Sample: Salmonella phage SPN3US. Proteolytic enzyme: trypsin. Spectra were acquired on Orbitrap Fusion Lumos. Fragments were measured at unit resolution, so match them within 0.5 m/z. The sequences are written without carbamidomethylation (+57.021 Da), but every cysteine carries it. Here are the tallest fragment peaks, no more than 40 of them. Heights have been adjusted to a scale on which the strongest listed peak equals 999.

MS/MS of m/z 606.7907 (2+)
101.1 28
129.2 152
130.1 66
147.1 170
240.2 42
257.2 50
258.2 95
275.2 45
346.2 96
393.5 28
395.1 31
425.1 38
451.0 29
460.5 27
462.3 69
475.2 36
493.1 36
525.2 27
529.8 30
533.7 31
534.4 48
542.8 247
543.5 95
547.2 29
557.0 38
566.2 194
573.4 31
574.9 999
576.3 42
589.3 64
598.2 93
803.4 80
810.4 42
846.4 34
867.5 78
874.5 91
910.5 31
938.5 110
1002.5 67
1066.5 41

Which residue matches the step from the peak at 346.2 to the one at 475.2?
The distance between the peaks is 129.0, which fits the residue mass of glutamate (E), 129.0.

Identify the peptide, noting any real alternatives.
RSM[Oxidation]VM[Oxidation]TEAQK
Estimated confidence: very high
Lower-ranked matches: none close

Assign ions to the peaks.
129.2 → a1 or y1-H2O
147.1 → y1
257.2 → y2-H2O
258.2 → y2-NH3
275.2 → y2
346.2 → y3
462.3 → a4
475.2 → y4
576.3 → y5
867.5 → b7
910.5 → a8
938.5 → b8
1066.5 → b9

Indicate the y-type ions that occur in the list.
y1, y2, y3, y4 and y5.

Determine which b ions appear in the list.
b7, b8 and b9.

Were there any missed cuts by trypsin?
1 missed: after R1.

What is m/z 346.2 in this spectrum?
Peak at m/z 346.2, assigned y3: the last 3 residues (AQK), charge 1+.